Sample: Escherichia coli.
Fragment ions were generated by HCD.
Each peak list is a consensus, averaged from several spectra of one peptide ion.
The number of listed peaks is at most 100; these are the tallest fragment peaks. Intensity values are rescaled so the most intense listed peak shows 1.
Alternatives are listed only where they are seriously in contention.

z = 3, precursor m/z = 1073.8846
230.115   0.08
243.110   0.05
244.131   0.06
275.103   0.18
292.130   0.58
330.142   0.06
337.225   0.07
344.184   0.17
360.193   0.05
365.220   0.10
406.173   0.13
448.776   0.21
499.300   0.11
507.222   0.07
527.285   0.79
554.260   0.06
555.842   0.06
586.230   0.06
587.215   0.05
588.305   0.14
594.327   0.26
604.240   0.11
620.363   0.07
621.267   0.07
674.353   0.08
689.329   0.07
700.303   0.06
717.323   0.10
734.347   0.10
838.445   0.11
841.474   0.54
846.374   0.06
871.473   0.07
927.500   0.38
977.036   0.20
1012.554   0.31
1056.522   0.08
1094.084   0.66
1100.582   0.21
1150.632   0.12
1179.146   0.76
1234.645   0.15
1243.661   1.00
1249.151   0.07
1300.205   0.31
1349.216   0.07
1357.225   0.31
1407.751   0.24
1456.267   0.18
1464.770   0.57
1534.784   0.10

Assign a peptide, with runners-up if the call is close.
YQNTNIEGIYAVGDNTGAVELTPVAVAAGRR - high, 99%

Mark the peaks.
230.115	int TGA
243.110	int QN
275.103	b2-NH3
292.130	b2
330.142	int NTN
344.184	int ELT
406.173	b3
448.776	y9^2
499.300	y10^2
507.222	b4
555.842	y11^2
604.240	b5-NH3
620.363	y12^2
621.267	b5
717.323	b6-NH3
734.347	b6
841.474	y17^2
846.374	b7-NH3
927.500	y19^2
977.036	y20^2
1012.554	y21^2
1094.084	y22^2
1150.632	y23^2
1179.146	y24^2
1234.645	y25-H2O^2
1243.661	y25^2
1300.205	y26^2
1357.225	y27^2
1407.751	y28^2
1456.267	y29-NH3^2
1464.770	y29^2